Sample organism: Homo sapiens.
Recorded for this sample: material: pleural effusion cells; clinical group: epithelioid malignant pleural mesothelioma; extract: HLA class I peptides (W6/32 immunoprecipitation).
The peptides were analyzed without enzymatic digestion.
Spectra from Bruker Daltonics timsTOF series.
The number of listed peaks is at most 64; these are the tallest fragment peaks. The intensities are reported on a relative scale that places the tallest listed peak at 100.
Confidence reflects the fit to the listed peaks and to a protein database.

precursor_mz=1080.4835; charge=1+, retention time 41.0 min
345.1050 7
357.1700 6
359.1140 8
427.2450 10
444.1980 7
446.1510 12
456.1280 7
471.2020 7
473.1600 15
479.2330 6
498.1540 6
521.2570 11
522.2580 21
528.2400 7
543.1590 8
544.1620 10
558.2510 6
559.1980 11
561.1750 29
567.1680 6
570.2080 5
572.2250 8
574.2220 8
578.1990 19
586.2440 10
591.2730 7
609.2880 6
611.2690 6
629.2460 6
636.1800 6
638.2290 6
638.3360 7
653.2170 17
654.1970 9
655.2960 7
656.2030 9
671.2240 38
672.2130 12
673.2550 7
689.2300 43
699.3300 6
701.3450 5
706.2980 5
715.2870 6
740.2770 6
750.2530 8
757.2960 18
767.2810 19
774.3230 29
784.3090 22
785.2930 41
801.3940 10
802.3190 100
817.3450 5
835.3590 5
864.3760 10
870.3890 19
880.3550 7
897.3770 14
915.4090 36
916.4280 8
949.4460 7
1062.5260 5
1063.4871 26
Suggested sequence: SENDDQLLF (firm)
Mass error: -0.8 ppm
Cleavages seen: 5 of 8
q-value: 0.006
Measured neutral mass: 1079.476 Da
Fragment annotation: int NDD (345.1050); int DQL (357.1700); int END (359.1140); b4 (446.1510); int NDDQ (473.1600); b5-18 (543.1590); b5-17 (544.1620); b5 (561.1750); b6-18 (671.2240); b6-17 (672.2130); b6 (689.2300); a7 (774.3230); b7-18 (784.3090); b7-17 (785.2930); b7 (802.3190); b8-18 (897.3770); b8 (915.4090); b8 isotope (916.4280)